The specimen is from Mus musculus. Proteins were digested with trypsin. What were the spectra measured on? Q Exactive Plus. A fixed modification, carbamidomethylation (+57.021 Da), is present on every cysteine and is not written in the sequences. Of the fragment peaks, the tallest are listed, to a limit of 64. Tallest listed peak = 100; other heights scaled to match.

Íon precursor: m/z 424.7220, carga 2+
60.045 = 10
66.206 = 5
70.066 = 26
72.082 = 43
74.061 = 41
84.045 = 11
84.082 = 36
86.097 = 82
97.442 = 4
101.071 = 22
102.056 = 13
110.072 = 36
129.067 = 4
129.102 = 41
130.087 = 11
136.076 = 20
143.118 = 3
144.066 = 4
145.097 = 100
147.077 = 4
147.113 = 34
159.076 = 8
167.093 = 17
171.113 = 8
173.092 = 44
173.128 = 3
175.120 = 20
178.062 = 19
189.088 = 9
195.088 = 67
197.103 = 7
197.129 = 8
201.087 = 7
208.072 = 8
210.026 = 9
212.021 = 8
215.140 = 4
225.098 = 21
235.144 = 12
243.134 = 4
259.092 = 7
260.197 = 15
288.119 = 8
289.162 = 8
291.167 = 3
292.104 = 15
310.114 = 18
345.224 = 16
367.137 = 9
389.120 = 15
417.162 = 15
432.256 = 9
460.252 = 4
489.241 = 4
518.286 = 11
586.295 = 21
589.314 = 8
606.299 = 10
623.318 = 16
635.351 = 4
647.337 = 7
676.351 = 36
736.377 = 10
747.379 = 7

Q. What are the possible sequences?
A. TASAEEIK
Probability: 99%
Other candidates: none found

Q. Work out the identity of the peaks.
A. 60.045 = imm. S, 74.061 = a1, 84.045 = imm. E-H2O, 84.082 = imm. K-NH3, 86.097 = imm. L/I, 102.056 = imm. E, 129.102 = y1-H2O, 130.087 = y1-NH3, 145.097 = a2, 147.113 = y1, 173.092 = b2, 260.197 = y2, 288.119 = int. SAE, 417.162 = int. SAEE, 518.286 = y4, 589.314 = y5, 676.351 = y6

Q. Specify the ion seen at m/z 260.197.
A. The identity of the m/z 260.197 peak is y2: the last 2 residues (IK), charge 1+.

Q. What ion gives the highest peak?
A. The peak at m/z 145.097 is a2: the first 2 residues (TA), charge 1+, minus CO.

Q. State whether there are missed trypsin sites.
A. The peptide contains none.